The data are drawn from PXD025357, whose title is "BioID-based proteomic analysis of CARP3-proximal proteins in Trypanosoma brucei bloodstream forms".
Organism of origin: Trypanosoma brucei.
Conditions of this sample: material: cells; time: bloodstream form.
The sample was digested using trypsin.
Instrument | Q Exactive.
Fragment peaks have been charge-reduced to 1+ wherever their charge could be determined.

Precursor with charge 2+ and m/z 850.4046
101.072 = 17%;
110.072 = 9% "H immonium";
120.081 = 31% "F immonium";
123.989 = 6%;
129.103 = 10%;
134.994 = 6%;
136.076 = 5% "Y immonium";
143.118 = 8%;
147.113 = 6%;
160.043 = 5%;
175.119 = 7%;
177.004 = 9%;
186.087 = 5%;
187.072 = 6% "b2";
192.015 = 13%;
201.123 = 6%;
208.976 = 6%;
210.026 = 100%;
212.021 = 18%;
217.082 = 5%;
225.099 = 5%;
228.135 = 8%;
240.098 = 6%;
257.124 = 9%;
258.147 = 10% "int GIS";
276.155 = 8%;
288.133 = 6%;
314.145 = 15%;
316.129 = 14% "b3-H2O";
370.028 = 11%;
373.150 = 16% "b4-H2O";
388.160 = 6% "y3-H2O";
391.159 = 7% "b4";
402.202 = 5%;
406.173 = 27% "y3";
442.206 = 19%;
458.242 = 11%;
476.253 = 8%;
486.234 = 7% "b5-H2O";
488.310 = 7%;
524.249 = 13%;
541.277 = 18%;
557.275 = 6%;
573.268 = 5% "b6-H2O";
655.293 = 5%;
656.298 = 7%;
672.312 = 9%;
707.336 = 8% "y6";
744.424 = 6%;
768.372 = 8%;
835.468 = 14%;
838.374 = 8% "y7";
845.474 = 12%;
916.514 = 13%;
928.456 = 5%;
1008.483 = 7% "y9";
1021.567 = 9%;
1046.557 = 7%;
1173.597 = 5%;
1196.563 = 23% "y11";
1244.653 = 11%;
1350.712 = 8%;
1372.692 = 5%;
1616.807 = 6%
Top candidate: EGFGISTGLMTTVHSY (confidence 90%)
PTMs: none
Elemental formula: C75H114N18O25S
Theoretical neutral mass: 1698.7923 Da
Cleavages seen: 7 of 15
Residues whose order the peaks leave open: E1-G2, F3-G4, S6-T7, G8-L9, T11-V13, H14-Y16